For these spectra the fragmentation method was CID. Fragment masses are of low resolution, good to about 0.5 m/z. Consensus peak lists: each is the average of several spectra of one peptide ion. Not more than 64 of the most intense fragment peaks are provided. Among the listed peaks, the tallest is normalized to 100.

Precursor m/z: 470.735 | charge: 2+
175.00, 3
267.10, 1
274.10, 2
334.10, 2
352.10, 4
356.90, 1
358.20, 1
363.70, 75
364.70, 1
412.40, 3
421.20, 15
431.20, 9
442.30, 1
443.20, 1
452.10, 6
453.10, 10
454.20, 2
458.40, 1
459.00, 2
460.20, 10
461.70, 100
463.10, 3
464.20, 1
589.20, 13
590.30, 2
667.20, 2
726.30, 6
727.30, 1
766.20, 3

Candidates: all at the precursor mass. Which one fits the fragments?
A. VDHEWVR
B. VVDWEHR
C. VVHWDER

The answer is VDHEWVR, option A. The number of matched b and y ions is 11 for A, 3 for B and 3 for C.

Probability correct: 99%
Ions assigned: 175.00 (y1); 274.10 (y2); 334.10 (b3-H2O); 352.10 (b3); 363.70 (y5++); 421.20 (y6++); 453.10 (a4); 460.20 (y3); 461.70 (precursor-H2O++); 463.10 (b4-H2O); 589.20 (y4); 590.30 (y4 M+1); 667.20 (b5); 726.30 (y5); 727.30 (y5 M+1); 766.20 (b6)